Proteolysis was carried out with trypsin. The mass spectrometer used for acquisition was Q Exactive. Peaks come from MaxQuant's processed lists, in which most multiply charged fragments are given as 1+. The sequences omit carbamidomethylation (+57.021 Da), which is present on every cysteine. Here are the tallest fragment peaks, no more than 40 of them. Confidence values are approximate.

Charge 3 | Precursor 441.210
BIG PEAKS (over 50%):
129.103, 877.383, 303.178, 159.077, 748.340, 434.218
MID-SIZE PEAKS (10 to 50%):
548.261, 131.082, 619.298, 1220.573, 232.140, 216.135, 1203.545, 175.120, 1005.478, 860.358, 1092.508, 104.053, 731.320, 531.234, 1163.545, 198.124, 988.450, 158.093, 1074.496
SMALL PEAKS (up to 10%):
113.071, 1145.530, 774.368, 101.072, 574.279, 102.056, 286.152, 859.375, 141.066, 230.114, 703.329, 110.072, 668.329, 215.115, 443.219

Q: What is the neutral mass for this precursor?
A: Neutral mass = 3 × (m/z − 1.00728) = 1320.608 Da.

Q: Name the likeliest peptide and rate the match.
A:
  TGASKEEANMAGR 0.99

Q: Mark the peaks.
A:
175.120,y1
232.140,y2
303.178,y3
434.218,y4
548.261,y5
619.298,y6
748.340,y7
877.383,y8
1005.478,y9
1092.508,y10
1163.545,y11
1220.573,y12
159.077,b2
230.114,b3
574.279,b6
703.329,b7
774.368,b8
158.093,y1-NH3
215.115,y2-NH3
286.152,y3-NH3
531.234,y5-NH3
731.320,y7-NH3
859.375,y8-H2O
860.358,y8-NH3
988.450,y9-NH3
1074.496,y10-H2O
1145.530,y11-H2O
1203.545,y12-NH3
141.066,b2-H2O
131.082,a2
198.124,int. SK-H2O
216.135,int. SK
102.056,immonium E
104.053,immonium M

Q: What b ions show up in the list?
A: b2, b3, b6, b7 and b8.

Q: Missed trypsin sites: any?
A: Yes, 1; the enzyme did not cut after K5.

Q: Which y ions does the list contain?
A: y1, y2, y3, y4, y5, y6, y7, y8, y9, y10, y11 and y12.